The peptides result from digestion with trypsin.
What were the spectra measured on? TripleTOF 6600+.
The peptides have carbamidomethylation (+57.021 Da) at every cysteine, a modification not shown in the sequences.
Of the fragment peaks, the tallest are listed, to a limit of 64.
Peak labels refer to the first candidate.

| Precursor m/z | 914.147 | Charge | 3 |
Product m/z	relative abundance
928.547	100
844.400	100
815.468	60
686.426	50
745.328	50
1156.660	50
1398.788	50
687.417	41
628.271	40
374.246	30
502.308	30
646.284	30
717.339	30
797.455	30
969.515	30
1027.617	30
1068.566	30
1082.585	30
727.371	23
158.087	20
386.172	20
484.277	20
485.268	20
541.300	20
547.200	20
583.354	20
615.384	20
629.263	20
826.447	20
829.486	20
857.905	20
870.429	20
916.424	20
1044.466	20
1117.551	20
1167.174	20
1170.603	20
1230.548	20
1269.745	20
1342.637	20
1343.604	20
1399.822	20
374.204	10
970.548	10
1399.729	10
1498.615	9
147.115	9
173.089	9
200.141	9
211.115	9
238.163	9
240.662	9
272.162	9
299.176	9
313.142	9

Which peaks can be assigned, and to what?
147.115  y1 +K
374.246  y4 +GVA
502.308  y5 +Q
615.384  y6 +L
686.426  y7 +A
815.468  y8 +E
928.547  y9 +L
1027.617  y10 +V
1156.660  y11 +E
1269.745  y12 +L
1398.788  y13 +E
547.200  b6
745.328  b8 +VV
844.400  b9 +V
1044.466  b11 +AE
1342.637  b14 +ANI
200.141  y2-H2O
485.268  y5-NH3
797.455  y8-H2O
717.339  a8

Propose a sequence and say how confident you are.
AGSSDEVVVAEANIELEVLEALQGVAK (prob. 99%)

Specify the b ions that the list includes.
b6, b8, b9, b11 and b14.

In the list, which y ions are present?
y1, y4, y5, y6, y7, y8, y9, y10, y11, y12 and y13.